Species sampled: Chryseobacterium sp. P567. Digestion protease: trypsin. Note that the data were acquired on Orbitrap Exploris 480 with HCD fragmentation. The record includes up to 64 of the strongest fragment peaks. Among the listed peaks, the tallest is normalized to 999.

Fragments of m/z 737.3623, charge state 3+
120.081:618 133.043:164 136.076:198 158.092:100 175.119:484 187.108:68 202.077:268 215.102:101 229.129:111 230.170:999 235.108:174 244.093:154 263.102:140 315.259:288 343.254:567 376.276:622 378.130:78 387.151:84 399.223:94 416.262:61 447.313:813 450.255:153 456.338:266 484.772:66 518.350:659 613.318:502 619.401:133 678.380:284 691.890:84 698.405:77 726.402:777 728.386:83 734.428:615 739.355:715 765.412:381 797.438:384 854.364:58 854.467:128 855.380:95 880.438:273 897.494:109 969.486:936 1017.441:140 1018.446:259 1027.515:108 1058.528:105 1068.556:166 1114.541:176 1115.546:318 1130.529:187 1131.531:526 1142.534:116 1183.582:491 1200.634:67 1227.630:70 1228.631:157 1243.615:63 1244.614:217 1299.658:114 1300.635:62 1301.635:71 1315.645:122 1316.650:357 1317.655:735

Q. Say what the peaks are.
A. {"imm F": 120.08, "imm C(cam)": 133.04, "imm Y": 136.08, "int DV-CO": 187.11, "int DV": 215.10, "intact tag": 230.17, "int DF-CO": 235.11, "int AGD": 244.09, "int DF": 263.10, "y1": 376.28, "int DFD": 378.13, "int GDVD": 387.15, "y2": 447.31, "b2": 450.26, "y3": 518.35, "b3": 613.32, "y4": 678.38, "a4": 698.41, "b4": 726.40, "y5": 765.41, "b5": 797.44, "b6": 854.47, "y6": 880.44, "b7": 969.49, "y7": 1027.52, "b8": 1068.56, "y8": 1142.53, "b9": 1183.58}

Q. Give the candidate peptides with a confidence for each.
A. (tmt)-GYYLAGDVDFDSC(cam)AAK(tmt) [confident, 99%]

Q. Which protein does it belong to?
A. Bifunctional protein FolD (folD, A0A1N7PNH1, Chryseobacterium gambrini), residues 245 to 260 (other genes whose proteins hold it: 1).

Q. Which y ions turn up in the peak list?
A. y1, y2, y3, y4, y5, y6, y7 and y8.